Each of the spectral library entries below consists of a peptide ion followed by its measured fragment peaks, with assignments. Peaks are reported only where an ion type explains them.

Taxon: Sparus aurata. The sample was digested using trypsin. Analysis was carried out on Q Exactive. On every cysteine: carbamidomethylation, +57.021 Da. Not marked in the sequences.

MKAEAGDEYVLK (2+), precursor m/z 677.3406
102.055 5 immonium E
104.053 10 immonium M
129.102 100 y1-H2O
130.086 11 y1-NH3
136.075 13 immonium Y
147.112 21 y1
243.115 3 b2-NH3
260.141 12 b2
260.195 11 y2
302.097 3 int. GDE
331.178 8 b3
359.263 4 y3
460.218 3 b4
522.327 3 y4
611.817 9 y11++
651.368 3 y5
823.415 7 y7
894.453 11 y8
995.411 3 b9
1023.495 9 y9
1094.534 28 y10
Confidence: 99%